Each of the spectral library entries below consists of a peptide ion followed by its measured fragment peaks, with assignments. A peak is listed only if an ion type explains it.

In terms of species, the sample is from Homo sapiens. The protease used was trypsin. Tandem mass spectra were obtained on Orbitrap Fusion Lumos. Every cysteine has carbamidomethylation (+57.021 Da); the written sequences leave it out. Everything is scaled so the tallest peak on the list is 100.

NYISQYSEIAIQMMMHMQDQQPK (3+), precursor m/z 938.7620
136.0752	18	Y immonium
147.1122	7	y1
216.0975	13	internal SQ
226.1551	7	y2-H2O
244.1655	31	y2
250.1185	100	a2
278.1135	56	b2
329.1812	8	internal ISQ
373.1857	7	b3-H2O
374.1704	6	b3-NH3
391.1960	37	b3
500.2818	13	y4
615.3115	7	y5
823.3694	7	y13^2
915.4291	7	y15^2
979.9506	7	y16^2
1011.4660	20	y8
1023.4681	9	y17^2
1023.9655	16	y17^2 isotope
1104.9967	20	y18^2
1212.5475	18	y20^2
1269.0830	11	y21^2
1273.5536	8	y10
1404.5887	17	y11
1532.6484	10	y12
1533.6461	12	y12 isotope
1645.7209	8	y13
1716.7679	11	y14
Confidence: 99%

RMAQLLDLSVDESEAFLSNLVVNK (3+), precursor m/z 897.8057
129.1023	21	y1-H2O
199.0714	14	internal ES-H2O
202.0826	16	internal SN
217.0812	15	internal ES
261.1552	35	y2
360.2247	49	y3
414.7256	14	b7^2
459.2924	24	y4
487.2443	15	b4
600.3307	39	b5
713.4150	40	b6
773.4521	43	y7
828.4409	100	b7
886.5356	23	y8
941.5235	35	b8
1010.5478	19	b9-H2O
1028.5592	29	b9
1033.6000	18	y9
1104.6377	21	y10
1127.6329	47	b10
1242.6461	25	b11
Confidence: 99%